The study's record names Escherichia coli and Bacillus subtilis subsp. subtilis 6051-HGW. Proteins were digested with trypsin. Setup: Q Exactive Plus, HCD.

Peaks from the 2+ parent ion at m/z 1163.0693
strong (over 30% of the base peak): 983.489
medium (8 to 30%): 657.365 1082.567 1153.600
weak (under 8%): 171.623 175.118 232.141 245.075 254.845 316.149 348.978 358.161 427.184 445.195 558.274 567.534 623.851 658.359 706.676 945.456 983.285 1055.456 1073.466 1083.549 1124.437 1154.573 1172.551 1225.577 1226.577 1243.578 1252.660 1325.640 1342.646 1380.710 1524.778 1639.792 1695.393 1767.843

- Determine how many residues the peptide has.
  22 residues in total.

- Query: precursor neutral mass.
  2324.124 Da, i.e. (m/z − 1.00728) × 2.

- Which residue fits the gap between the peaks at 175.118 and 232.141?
  Gap: 57.023 | Match: glycine (G) | Residue mass: 57.021

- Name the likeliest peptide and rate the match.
  SLDELQDGSQVAVPNDPTNLGR (confidence 99%)

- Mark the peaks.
  y1: 175.12
y2: 232.14
internal DE: 245.08
b3: 316.15
internal LDE: 358.16
b4-H2O: 427.18
b4: 445.20
b5: 558.27
y6: 657.37
y9: 983.49
b10-H2O: 1055.46
b10: 1073.47
y10: 1082.57
y11: 1153.60
prec-NH3++: 1154.57
b11: 1172.55
b12-H2O: 1225.58
b12-H2O 13C: 1226.58
b12: 1243.58
y12: 1252.66
b13-NH3: 1325.64
b13: 1342.65
y13: 1380.71
y15: 1524.78
y16: 1639.79
y17: 1767.84

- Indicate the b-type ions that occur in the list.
  b3, b4, b5, b10, b11, b12 and b13.

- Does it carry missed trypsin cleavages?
  The peptide contains none.

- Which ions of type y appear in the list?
  y1, y2, y6, y9, y10, y11, y12, y13, y15, y16 and y17.